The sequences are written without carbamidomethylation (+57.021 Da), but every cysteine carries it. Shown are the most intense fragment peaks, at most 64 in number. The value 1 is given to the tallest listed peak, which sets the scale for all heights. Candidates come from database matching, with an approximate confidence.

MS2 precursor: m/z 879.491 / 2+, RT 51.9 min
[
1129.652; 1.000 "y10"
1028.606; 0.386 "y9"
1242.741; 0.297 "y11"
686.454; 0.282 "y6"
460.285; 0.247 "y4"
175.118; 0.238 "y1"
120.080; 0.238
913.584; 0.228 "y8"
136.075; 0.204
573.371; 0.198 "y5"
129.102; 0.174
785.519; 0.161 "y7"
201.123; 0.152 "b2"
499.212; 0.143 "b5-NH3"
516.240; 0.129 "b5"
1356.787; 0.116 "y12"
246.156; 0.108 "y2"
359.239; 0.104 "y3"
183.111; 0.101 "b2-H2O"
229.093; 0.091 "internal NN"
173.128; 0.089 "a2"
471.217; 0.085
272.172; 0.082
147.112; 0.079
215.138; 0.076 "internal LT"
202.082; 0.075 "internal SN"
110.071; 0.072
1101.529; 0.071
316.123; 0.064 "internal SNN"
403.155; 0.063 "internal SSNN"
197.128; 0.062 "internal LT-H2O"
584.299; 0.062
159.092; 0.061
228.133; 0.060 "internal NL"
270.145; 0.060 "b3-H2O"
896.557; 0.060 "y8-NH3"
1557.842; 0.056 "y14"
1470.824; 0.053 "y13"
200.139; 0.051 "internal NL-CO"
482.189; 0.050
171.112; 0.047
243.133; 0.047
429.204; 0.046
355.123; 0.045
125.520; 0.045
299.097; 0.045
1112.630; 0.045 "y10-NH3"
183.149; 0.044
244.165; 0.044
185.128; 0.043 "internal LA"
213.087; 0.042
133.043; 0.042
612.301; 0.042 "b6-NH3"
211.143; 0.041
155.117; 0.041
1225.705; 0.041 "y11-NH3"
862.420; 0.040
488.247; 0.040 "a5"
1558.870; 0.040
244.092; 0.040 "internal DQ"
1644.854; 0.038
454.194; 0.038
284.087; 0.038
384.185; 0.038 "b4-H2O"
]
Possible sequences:
1. ISSNNLTDQVLLTLAR | 99%
Molecular formula: C75H132N22O26
Bond coverage: 14 of 15
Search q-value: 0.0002
Measured neutral mass: 1756.967 Da
Order taken from the database: I1-S2

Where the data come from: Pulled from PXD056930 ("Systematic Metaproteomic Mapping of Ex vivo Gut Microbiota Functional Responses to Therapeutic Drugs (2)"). Ex vivo fecal microbiota cultured with drugs; proteins trypsin-digested; label-free nanoLC-MS/MS on C18 tip column, 1 h gradient, Orbitrap Exploris 480, DDA top-15 HCD. Conditions of this sample: organism: human gut metagenome; material: feces (ex vivo cultured gut microbiota). Peptides were produced with trypsin as the protease. MS instrument: Orbitrap Exploris 480 | fragmentation: HCD.